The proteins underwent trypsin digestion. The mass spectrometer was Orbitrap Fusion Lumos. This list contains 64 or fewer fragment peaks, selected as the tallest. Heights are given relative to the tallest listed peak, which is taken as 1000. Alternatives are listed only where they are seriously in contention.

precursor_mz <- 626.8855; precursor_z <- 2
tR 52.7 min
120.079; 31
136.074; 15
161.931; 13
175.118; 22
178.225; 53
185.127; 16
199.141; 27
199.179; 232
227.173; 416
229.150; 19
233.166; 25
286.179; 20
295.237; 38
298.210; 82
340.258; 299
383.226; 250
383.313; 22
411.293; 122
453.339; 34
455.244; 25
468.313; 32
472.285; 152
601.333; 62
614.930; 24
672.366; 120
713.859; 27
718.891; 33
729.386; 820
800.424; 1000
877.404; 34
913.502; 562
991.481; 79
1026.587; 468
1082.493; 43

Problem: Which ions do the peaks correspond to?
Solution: y1 +R = 175.118; y4 +PTV = 472.285; y5 +E = 601.333; y6 +A = 672.366; y7 +G = 729.386; y8 +A = 800.424; y9 +L = 913.502; y10 +L = 1026.587; b2 +IL = 227.173; b3 +L = 340.258; b4 +L = 453.339; a2 = 199.179; internal LA = 185.127; internal LLA = 298.210; internal LLLA = 411.293

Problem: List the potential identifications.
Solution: ILLLAGAEPTVR
Conf.: high

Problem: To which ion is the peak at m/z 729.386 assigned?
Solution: m/z 729.386 corresponds to y7, i.e. the last 7 residues (GAEPTVR), charge 1+.

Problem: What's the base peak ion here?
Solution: m/z: 800.424 | Ion: y8 | Description: the last 8 residues (AGAEPTVR), charge 1+

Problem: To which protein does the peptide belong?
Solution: NF-kappa-B inhibitor cactus (cact, Q03017), residues 284 to 295; the same sequence is also encoded elsewhere (other genes: 1).

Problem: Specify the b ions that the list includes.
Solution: b2, b3 and b4.